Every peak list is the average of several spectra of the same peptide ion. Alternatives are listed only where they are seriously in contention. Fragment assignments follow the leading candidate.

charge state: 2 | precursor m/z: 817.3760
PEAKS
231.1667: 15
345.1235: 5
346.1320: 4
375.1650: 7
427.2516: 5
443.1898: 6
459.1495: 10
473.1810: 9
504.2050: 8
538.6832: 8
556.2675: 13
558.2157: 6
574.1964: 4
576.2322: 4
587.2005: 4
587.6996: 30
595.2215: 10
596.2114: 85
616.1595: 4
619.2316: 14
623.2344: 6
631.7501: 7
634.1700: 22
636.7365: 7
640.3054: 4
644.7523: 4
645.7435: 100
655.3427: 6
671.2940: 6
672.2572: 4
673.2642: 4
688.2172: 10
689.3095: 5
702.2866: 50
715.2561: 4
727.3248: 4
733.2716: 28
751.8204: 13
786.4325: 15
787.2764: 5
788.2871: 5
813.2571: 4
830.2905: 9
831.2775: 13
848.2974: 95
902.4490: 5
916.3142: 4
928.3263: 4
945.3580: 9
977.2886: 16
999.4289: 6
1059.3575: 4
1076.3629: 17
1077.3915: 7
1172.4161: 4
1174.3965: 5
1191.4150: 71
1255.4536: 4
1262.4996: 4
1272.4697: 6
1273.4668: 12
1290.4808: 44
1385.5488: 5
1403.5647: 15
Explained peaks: {"y2": 231.1667, "b3": 375.1650, "internal DVLV": 427.2516, "internal PMDV": 443.1898, "internal DPMD": 459.1495, "b4": 504.2050, "internal PMDVL": 556.2675, "b5": 619.2316, "internal PMDVLV": 655.3427, "b6-H2O": 715.2561, "b6": 733.2716, "y7": 786.4325, "b7-H2O": 830.2905, "b7-NH3": 831.2775, "b7": 848.2974, "b8-NH3": 928.3263, "b8": 945.3580, "b9-NH3": 1059.3575, "b10-NH3": 1174.3965, "b10": 1191.4150, "a11": 1262.4996, "b11-H2O": 1272.4697, "b11": 1290.4808, "b12-H2O": 1385.5488, "b12": 1403.5647}
Match: TLC[+57.0215]EDNDPMDVLVL, firm, 99%
Calculated mass: 1632.7375 Da
Explained intensity: 45%
From protein: Soluble inorganic pyrophosphatase (IPP, O48556)
Protein positions: 96-109
Taxon: Zea mays
Order not fixed by the main ion series: T1-C3, M9-D10, V13-L14

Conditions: The biological material was derived from Zea mays. For these spectra the fragmentation method was CID.